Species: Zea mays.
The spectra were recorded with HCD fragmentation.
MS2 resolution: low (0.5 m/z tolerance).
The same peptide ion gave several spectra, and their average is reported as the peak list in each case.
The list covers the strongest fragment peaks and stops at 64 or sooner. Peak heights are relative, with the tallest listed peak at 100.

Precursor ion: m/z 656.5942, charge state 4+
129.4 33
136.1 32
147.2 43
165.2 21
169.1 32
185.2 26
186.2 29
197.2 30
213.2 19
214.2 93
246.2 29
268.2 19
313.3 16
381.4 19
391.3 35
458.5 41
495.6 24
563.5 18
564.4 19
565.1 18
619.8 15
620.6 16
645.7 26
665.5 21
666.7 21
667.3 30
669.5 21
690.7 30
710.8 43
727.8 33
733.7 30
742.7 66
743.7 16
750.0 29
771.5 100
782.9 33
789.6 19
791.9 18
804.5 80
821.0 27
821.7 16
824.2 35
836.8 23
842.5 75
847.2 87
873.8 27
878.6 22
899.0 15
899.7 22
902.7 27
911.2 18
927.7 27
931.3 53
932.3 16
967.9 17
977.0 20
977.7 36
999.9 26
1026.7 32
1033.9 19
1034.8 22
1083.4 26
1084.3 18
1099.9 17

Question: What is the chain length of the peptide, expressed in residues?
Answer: A total of 23 residues.

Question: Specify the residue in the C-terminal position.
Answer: Lysine, K.

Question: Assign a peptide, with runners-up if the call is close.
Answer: VNVLEAHDVYPM[+15.9949]AENRVPDVLVK
P(correct): 99%

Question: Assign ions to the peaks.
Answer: y20+++ = 771.5 | b2+ = 214.2 | y21+++ = 804.5 | y22+++ = 842.5 | y13++ = 742.7 | y16++ = 931.3 | y1+ = 147.2 | y4+ = 458.5 | b9+ or b17++ = 977.7 | y14++ = 824.2 | immonium Y = 136.1 | y18+++ = 690.7 | y19+++ or y13-H2O++ = 733.7 | a2+ = 186.2 | y2+ = 246.2 | y15++ = 873.8 | y17++ = 999.9 | y13+++ = 495.6 | b8+ = 878.6 | y19++ = 1099.9 | y11++ = 620.6 | b3+ = 313.3